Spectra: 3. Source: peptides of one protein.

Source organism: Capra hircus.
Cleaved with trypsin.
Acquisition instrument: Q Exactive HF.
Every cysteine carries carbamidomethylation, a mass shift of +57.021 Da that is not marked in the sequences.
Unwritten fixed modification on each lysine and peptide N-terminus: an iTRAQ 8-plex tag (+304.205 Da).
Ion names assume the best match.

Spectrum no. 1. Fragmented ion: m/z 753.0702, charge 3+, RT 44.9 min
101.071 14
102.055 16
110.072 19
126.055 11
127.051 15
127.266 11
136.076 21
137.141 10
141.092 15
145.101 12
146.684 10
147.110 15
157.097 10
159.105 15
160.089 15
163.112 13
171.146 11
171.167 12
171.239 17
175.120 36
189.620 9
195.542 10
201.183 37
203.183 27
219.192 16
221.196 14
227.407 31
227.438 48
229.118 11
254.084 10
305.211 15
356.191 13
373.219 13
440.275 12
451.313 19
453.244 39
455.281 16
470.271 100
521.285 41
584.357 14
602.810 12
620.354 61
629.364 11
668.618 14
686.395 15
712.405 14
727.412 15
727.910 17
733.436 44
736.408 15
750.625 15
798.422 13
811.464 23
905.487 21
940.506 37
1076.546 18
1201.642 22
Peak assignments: 470.271: y4 | 620.354: b3 | 733.436: b4 | 521.285: b2 | 453.244: y4-NH3 | 940.506: y8 | 175.120: y1 | 811.464: y7 | 905.487: b6 | 1076.546: b8 | 102.055: E immonium | 305.211: whole tag | 101.071: Q immonium | 712.405: y6 | 373.219: y3 | 356.191: y3-NH3
Proposed sequence: SEVIGDGNQIEVEIPPTR - 99%

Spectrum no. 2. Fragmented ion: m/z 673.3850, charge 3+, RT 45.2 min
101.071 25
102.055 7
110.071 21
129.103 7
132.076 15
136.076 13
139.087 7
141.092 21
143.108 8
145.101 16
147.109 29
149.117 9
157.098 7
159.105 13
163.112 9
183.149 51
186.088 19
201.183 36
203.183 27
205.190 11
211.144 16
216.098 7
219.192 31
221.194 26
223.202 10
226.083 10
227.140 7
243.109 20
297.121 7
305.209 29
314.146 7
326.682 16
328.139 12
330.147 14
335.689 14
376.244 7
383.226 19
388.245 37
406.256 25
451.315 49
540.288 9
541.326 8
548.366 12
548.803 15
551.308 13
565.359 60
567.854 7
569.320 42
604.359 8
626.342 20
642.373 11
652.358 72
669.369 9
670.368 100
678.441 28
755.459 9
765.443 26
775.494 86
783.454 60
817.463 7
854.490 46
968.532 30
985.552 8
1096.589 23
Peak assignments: 670.368: b3 | 775.494: y4 | 652.358: b3-H2O | 783.454: b4 | 565.359: y2 | 183.149: int PL-CO | 451.315: y1 | 854.490: b5 | 569.320: b2 | 968.532: b6 | 305.209: whole tag | 678.441: y3 | 765.443: b4-H2O | 406.256: b1 | 101.071: Q immonium | 1096.589: b7 | 243.109: int NQ | 186.088: int AN | 211.144: int PL | 551.308: b2-H2O | 136.076: Y immonium | 642.373: a3 | 755.459: a4 | 541.326: a2 | 314.146: int ANQ
Proposed sequence: TYTIANQFPLNK - 99%

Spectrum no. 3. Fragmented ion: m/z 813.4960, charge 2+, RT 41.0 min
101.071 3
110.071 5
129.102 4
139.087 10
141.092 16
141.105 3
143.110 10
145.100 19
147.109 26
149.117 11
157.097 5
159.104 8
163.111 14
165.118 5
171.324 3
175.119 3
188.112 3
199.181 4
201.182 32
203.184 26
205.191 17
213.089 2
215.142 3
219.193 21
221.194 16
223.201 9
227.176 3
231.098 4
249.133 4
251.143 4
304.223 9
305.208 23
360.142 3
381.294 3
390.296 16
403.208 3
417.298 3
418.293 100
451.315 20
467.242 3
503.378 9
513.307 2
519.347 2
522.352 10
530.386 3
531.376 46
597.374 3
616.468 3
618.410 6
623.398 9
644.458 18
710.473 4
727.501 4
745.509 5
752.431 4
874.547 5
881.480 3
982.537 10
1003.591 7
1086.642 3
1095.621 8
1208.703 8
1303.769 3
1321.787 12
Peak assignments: 418.293: b1 | 531.376: b2 | 305.208: whole tag | 451.315: y1 | 644.458: b3 | 390.296: a1 | 522.352: y2 | 982.537: y6 | 623.398: y3 | 503.378: a2 | 1095.621: y7 | 1208.703: y8 | 1003.591: b6 | 874.547: b5 | 745.509: b4 | 727.501: b4-H2O | 752.431: y4 | 616.468: a3 | 1086.642: b7-H2O | 881.480: y5
Proposed sequence: LIITEETAK - 99%

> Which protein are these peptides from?
Phenylalanine--tRNA ligase beta subunit (FARSB, A0A8C2NP68).

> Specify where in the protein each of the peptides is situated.
LIITEETAK (108-116), SEVIGDGNQIEVEIPPTR (338-355), TYTIANQFPLNK (384-395).

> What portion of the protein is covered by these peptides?
A total of 39 of 616 residues (6%).